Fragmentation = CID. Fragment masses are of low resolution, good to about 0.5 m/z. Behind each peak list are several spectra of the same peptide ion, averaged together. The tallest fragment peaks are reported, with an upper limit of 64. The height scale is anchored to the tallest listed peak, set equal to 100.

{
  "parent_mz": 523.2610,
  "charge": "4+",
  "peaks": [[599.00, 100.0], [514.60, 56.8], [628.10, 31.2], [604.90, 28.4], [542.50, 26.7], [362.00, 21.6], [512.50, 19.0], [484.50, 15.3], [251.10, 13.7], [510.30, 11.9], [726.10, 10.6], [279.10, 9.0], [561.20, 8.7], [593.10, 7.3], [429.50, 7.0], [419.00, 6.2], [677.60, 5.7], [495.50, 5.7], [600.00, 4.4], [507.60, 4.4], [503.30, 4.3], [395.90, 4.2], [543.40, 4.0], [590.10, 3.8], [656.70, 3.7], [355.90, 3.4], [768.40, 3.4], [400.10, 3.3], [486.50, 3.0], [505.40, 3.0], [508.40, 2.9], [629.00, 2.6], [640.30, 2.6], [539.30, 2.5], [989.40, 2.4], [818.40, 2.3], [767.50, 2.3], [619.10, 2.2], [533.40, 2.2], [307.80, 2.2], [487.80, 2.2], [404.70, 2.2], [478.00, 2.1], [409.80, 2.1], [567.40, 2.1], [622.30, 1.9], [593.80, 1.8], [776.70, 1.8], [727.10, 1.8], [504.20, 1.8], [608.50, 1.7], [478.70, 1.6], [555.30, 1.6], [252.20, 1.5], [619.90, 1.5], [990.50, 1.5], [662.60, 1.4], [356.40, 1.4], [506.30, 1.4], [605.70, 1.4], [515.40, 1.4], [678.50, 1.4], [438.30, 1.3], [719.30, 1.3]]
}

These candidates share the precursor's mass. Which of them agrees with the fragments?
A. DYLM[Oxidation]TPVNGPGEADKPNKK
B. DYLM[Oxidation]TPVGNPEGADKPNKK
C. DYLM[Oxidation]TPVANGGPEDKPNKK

The answer is B.

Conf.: confident, 99%
Peak assignments: 486.50 is y4, 542.50 is y10^2+, 362.00 is y10^3+, 628.10 is y12^2+ +GN, 677.60 is y13^2+ +V, 726.10 is y14^2+ +P, 484.50 is y14^3+, 604.90 is y17^3+ +LM[Oxidation]T, 279.10 is b2 +DY, 539.30 is b4 +LM[Oxidation], 640.30 is b5 +T, 561.20 is y16-18^3+, 818.40 is b7-18, 989.40 is b9-18, 251.10 is a2, 599.00 is y11^2+ or y17-18^3+, 990.50 is b9-18 13C